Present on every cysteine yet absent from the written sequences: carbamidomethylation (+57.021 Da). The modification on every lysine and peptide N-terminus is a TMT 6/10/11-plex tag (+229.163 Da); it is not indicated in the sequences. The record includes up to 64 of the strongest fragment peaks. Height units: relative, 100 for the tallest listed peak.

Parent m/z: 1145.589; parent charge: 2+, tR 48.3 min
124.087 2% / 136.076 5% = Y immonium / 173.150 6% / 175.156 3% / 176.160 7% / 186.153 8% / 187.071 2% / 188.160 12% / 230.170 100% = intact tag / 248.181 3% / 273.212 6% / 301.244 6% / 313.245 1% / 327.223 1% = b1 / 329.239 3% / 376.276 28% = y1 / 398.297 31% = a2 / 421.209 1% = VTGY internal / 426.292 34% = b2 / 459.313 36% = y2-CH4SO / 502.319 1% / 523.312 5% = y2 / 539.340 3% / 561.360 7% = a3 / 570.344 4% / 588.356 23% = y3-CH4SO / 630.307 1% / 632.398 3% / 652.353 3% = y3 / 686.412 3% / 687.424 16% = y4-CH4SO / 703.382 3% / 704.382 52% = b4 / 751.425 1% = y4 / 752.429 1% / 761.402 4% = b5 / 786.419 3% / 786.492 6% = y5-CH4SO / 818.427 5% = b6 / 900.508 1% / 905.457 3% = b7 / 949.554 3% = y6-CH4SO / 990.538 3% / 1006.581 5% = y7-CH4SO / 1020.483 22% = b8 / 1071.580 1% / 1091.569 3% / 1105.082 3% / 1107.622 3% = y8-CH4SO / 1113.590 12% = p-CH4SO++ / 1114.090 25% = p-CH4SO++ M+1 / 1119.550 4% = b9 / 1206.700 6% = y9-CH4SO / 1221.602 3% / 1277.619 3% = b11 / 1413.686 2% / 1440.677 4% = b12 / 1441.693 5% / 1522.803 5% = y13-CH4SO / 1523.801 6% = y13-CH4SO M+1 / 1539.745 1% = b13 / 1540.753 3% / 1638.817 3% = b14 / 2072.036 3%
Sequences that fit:
1) PVYDGGSDVTGYVVEM[+15.9949]K	99%
Molecular formula: C96[13C]8H162N20[15N]2O33S; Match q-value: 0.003; Source protein: Titin (Ttn, A2ASS6); Residues: 28979-28995; Species: Mus musculus; Residues whose order the peaks leave open: Y3-D4, T10-G11

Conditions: Source species: Mus musculus. Experimental condition: strain: C57BL/6 background; material: tibialis anterior muscle; health: mixed: healthy and Duchenne muscular dystrophy models; multiplexed genotypes: wild type, mdx, mdx52 (3 mice each); fraction: IEF fraction 15. Peptides were generated by digestion with trypsin. Acquisition details: instrument Q Exactive, fragmentation HCD.